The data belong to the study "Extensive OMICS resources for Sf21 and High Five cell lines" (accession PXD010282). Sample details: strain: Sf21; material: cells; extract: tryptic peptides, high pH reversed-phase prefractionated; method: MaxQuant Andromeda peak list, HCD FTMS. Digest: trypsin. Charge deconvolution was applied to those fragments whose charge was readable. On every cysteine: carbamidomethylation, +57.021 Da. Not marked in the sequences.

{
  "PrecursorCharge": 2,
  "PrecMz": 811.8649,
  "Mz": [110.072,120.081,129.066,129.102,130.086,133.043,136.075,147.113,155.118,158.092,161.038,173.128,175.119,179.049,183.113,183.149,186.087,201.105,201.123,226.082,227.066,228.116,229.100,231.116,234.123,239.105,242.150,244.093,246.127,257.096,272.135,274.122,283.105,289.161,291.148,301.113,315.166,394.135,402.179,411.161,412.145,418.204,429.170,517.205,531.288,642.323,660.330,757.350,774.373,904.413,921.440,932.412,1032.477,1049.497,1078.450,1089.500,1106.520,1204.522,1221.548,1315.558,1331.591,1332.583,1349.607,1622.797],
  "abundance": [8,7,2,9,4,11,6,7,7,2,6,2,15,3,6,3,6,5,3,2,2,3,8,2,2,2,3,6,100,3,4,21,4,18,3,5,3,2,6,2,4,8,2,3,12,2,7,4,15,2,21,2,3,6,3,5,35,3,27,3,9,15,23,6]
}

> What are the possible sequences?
{"CIQDGQFNELENR": "confident"}

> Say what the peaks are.
246.127 [a2]; 1106.520 [y9]; 1221.548 [y10]; 1349.607 [y11]; 274.122 [b2]; 921.440 [y7]; 289.161 [y2]; 1332.583 [y11-NH3]; 175.119 [y1]; 774.373 [y6]; 531.288 [y4]; 133.043 [a1]; 1331.591 [y11-H2O]; 418.204 [y3]; 120.081 [immonium F]; 660.330 [y5]; 244.093 [QD internal]; 1049.497 [y8]; 186.087 [GQ internal]; 402.179 [b3]; 1089.500 [y9-NH3]; 301.113 [QDG internal]; 757.350 [y6-NH3]; 272.135 [y2-NH3]; 242.150 [IQ internal]; 517.205 [b4]; 1204.522 [y10-NH3]; 1032.477 [y8-NH3]; 429.170 [QDGQ internal]; 904.413 [y7-NH3]; 158.092 [y1-NH3]; 642.323 [y5-H2O]

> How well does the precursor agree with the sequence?
Computed m/z 811.8650, giving -0.1 ppm error.

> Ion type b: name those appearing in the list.
b2, b3 and b4.